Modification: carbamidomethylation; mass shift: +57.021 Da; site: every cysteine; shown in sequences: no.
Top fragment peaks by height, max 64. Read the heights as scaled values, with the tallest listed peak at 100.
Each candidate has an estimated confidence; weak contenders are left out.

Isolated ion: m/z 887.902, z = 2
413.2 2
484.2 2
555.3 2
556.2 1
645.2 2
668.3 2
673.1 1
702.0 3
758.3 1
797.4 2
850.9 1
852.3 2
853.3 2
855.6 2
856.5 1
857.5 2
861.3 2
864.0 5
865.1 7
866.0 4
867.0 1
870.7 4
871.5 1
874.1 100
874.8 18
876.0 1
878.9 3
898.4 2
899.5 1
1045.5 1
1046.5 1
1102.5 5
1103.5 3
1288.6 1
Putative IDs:
1. M(+15.99)QD(-18.01)NWGFTELAAHTR: 40%
Interpreted peaks:
  413.2 y3 +HTR
  484.2 y4 +A
  668.3 y6 +LA
  898.4 y8 +TE
  1102.5 y10 +GF
  702.0 y12(2+) +NW
  878.9 parent-H2O(2+)
  899.5 y8 isotope
  1103.5 y10 isotope

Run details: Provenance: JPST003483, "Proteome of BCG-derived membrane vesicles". Taxon: Mycobacterium tuberculosis variant bovis BCG. Sample conditions: strain: BCG; material: membrane vesicles; extract: SDS-PAGE in-gel tryptic digest. The protease here was trypsin. The instrument in this experiment was LTQ Orbitrap Velos Pro. Fragments were measured at unit resolution, so match them within 0.5 m/z.